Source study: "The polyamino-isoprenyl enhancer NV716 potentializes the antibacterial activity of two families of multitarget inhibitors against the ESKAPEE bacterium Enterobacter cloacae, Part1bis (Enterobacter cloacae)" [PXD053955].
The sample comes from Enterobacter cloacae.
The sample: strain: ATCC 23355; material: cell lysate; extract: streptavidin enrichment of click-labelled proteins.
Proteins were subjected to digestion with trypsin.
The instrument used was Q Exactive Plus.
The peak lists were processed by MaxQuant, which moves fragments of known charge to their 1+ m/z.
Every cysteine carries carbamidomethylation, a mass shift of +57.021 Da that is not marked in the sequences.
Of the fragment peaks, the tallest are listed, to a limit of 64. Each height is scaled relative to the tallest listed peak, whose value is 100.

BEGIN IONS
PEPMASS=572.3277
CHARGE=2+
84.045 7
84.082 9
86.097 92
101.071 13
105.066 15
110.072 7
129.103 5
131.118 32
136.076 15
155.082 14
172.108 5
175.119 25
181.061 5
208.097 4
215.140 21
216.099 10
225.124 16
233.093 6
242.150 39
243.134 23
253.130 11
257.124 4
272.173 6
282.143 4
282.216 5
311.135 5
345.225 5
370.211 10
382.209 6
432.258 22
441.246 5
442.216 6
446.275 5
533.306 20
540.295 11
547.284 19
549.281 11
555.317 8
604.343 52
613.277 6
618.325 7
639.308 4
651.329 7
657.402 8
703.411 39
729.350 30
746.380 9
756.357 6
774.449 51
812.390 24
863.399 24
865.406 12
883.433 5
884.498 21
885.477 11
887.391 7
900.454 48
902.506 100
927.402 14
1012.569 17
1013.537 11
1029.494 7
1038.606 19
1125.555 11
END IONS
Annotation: 84.045 immonium Q-NH3; 86.097 immonium L/I; 101.071 immonium Q; 175.119 y1; 225.124 b2-NH3; 242.150 b2; 257.124 int QQ; 345.225 y3; 370.211 b3; 441.246 b4; 446.275 y4; 533.306 y5; 604.343 y6; 703.411 y7; 774.449 y8; 884.498 y9-H2O; 885.477 y9-NH3; 902.506 y9; 1013.537 y10-NH3
What it could be:
- LQQAVASTGLR 99%
Mods: none; Precursor error: +0.1 ppm; Share of listed intensity explained: 49%; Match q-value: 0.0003; Source protein: Probable septum site-determining protein MinC (minC, A0A7H8UKU4); Position in protein: 64-74; Protein's organism: Enterobacter cloacae; Residues whose order the peaks leave open: L1-Q2, G9-L10